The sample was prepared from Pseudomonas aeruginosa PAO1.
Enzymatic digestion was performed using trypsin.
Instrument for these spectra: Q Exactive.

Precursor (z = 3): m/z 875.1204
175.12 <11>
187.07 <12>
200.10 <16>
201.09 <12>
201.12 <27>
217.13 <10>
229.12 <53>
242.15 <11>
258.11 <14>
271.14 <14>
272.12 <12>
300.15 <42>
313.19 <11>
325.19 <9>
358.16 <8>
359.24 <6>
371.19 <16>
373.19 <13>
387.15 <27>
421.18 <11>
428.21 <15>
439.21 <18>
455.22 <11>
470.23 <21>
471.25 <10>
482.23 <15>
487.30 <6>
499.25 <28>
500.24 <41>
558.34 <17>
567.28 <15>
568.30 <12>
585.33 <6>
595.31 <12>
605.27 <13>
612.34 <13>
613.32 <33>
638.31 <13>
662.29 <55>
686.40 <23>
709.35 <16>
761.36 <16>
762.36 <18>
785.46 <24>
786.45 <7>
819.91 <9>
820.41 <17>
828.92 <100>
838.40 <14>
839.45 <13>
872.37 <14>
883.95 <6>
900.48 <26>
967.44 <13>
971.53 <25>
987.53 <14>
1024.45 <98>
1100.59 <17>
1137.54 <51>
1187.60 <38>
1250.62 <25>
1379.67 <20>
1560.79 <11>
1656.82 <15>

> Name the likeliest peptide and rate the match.
DIAQALQVQPPFQSEADVQAQIAR - 99%

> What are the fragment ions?
175.12	y1
187.07	int AD
200.10	int AQ
201.09	int EA
201.12	a2
229.12	b2
242.15	int LQ
271.14	int AQA
300.15	b3
313.19	int IAQ
325.19	int VQP
359.24	y3
373.19	int PFQ
428.21	b4
482.23	b5-NH3
487.30	y4
499.25	b5
558.34	y5
595.31	b6-NH3
612.34	b6
686.40	y6
785.46	y7
819.91	y15-H2O^2
820.41	y15-NH3^2
828.92	y15^2
839.45	b8
883.95	y16-H2O^2
900.48	y8
971.53	y9
1187.60	y11
1656.82	y15
Probable co-eluting peptide: IDSGEFLILVGPSGC[+57.0215]GK (2+, m/z 874.95): y6 605.27, y7 662.29, y8 761.36, b7 762.36, y10 987.53